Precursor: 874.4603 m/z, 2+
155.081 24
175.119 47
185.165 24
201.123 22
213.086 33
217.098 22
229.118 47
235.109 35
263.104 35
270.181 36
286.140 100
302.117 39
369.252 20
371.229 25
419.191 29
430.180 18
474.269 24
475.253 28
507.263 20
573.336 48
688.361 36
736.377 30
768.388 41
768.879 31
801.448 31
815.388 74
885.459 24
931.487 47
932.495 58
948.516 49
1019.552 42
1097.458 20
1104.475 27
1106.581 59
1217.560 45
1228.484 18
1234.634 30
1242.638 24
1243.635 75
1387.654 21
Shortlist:
* VLPGM[Oxidation]QSAFIDVGLER: almost certain, 99%
Formula: C77H126N20O24S
Error: +4.9 ppm
Explained intensity: 42%
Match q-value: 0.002
Taxon: Cupriavidus metallidurans
Observed mass: 1746.906 Da
Order taken from the database: V1-L2, P3-M5, G13-E15
Fragment matches: 175.119 = y1; 185.165 = a2; 270.181 = int. VGL; 302.117 = int. PGM[Oxidation]; 474.269 = y4; 475.253 = int. FIDV; 573.336 = y5; 688.361 = y6; 736.377 = y14-CH4SO++; 768.388 = y14++; 801.448 = y7; 931.487 = y8-NH3; 948.516 = y8; 1019.552 = y9; 1106.581 = y10; 1234.634 = y11

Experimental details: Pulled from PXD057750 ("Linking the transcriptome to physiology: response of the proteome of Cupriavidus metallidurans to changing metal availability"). Species: Cupriavidus metallidurans CH34. Sample details: medium: Tris-buffered mineral salt medium with sodium gluconate. The protease here was trypsin. Fragmentation: HCD; instrument: Orbitrap Exploris 480.